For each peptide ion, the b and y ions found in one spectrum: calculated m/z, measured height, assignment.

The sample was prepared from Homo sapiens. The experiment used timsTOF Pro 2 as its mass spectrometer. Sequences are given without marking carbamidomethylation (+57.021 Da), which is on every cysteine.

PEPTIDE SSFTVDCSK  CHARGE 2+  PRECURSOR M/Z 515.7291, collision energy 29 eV
[394.175] 60 <y3>
[423.187] 78 <b4>
[509.202] 71 <y4>
[608.271] 53 <y5>
[709.319] 44 <y6>
[856.387] 100 <y7>

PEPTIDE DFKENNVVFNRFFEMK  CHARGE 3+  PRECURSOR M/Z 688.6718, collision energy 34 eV
[278.153] 79 <y2>
[391.198] 47 <b3>
[407.196] 31 <y3>
[520.240] 55 <b4>
[547.269] 30 <b9^2+>
[554.264] 100 <y4>
[559.776] 83 <y8^2+>
[634.283] 35 <b5>
[701.333] 37 <y5>
[715.866] 43 <y11^2+>
[748.326] 50 <b6>
[772.888] 63 <y12^2+>
[837.409] 80 <y13^2+>
[847.394] 31 <b7>
[857.434] 34 <y6>
[893.931] 65 <b14^2+>
[901.456] 53 <y14^2+>
[946.463] 52 <b8>
[971.477] 46 <y7>
[974.991] 49 <y15^2+>
[1118.545] 31 <y8>
[1217.614] 27 <y9>
[1316.682] 42 <y10>
[1673.810] 39 <y13>

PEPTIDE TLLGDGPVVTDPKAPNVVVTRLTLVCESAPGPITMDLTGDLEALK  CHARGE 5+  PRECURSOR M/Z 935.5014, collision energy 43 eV
[215.139] 19 <b2>
[260.197] 13 <y2>
[328.223] 40 <b3>
[331.234] 15 <y3>
[385.245] 24 <b4>
[460.277] 19 <y4>
[500.271] 29 <b5>
[557.293] 16 <b6>
[573.361] 10 <y5>
[603.308] 19 <y11^2+>
[653.832] 17 <y12^2+>
[654.346] 10 <b7>
[682.875] 17 <b14^2+>
[688.388] 14 <y6>
[745.409] 53 <y7>
[753.414] 17 <b8>
[758.900] 28 <y14^2+>
[787.411] 25 <y15^2+>
[788.422] 58 <b16^2+>
[835.937] 100 <y16^2+>
[837.957] 20 <b17^2+>
[846.457] 77 <y8>
[852.483] 8 <b9>
[871.456] 25 <y17^2+>
[887.491] 14 <b18^2+>
[937.025] 6 <b19^2+>
[953.530] 15 <b10>
[959.541] 25 <y9>
[979.493] 34 <y19^2+>
[1059.508] 22 <y20^2+>
[1065.599] 17 <b21^2+>
[1068.557] 15 <b11>
[1074.568] 33 <y10>
[1109.042] 7 <y21^2+>
[1122.141] 24 <b22^2+>
[1172.665] 11 <b23^2+>
[1205.608] 35 <y11>
[1229.207] 41 <b24^2+>
[1278.742] 14 <b25^2+>
[1293.705] 9 <b13>
[1306.656] 26 <y12>
[1350.701] 18 <y25^2+>
[1358.757] 12 <b26^2+>
[1364.742] 22 <b14>
[1419.740] 12 <y13>
[1466.794] 2 <b28^2+>
[1502.313] 15 <b29^2+>
[1516.793] 6 <y14>
[1573.814] 19 <y15>
[1670.867] 7 <y16>

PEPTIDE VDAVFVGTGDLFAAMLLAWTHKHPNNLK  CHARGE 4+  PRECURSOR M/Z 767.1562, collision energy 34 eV
[286.140] 63 <b3>
[374.240] 42 <y3>
[385.208] 33 <b4>
[488.283] 27 <y4>
[532.277] 31 <b5>
[585.336] 5 <y5>
[631.345] 31 <b6>
[637.841] 15 <y10^2+>
[673.360] 33 <y11^2+>
[722.394] 17 <y6>
[729.902] 45 <y12^2+>
[789.414] 31 <b8>
[851.964] 31 <y14^2+>
[887.483] 11 <y15^2+>
[923.001] 12 <y16^2+>
[961.463] 15 <b10>
[987.548] 41 <y8>
[996.535] 100 <y17^2+>
[1053.078] 31 <y18^2+>
[1074.547] 37 <b11>
[1088.596] 11 <y9>
[1139.102] 30 <y20^2+>
[1218.136] 32 <y22^2+>
[1458.796] 24 <y12>